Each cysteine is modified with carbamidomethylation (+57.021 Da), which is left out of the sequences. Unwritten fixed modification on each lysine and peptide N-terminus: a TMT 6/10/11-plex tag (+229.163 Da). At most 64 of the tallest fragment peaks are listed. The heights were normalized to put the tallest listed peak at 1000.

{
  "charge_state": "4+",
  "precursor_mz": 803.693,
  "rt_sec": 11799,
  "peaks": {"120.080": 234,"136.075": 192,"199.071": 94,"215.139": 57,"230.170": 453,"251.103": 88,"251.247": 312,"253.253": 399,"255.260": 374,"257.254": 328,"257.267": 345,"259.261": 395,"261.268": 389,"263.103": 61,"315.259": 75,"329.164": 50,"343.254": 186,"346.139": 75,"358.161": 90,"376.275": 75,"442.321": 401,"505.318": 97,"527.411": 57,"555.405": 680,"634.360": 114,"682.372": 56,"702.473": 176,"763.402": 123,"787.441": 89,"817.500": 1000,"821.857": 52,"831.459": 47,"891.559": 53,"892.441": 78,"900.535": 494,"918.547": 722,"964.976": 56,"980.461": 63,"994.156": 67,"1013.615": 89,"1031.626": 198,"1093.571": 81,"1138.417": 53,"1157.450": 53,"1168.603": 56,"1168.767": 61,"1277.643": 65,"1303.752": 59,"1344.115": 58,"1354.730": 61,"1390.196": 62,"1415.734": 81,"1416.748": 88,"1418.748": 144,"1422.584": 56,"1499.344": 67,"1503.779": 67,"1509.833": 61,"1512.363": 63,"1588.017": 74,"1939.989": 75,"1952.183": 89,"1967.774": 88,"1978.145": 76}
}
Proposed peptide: IVLFDTLLEDYSPLNKEEEEK, 0.99
PTMs: only the fixed ones
Monoisotopic mass: 3210.7520 Da
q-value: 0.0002
Protein match: CAAX prenyl protease (MGAL_10B018540, A0A8B6HNI8)
Stretches of unproven order: L8-S12, P13-L14, N15-K16
Assigned peaks:
- 376.275: y1
- 505.318: y2
- 634.360: y3
- 763.402: y4
- 892.441: y5
- 682.372: y7(2+)
- 787.441: y9(2+)
- 343.254: b1
- 442.321: b2
- 555.405: b3
- 702.473: b4
- 817.500: b5
- 918.547: b6
- 1031.626: b7
- 1418.748: b20(2+)
- 900.535: b6-H2O
- 1013.615: b7-H2O
- 315.259: a1
- 527.411: a3
- 215.139: int(TL)
- 251.103: int(YS)
- 263.103: int(FD)
- 358.161: int(LED)
- 120.080: Imm-F
- 136.075: Imm-Y
- 230.170: intact tag

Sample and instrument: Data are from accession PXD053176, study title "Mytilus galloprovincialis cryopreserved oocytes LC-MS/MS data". Source species: Mytilus galloprovincialis. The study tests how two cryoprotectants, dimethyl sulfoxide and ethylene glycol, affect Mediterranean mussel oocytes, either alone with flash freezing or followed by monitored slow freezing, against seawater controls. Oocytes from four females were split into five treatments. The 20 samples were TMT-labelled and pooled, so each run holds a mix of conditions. Proteolytic enzyme: trypsin. MS/MS acquired on LTQ Orbitrap Elite.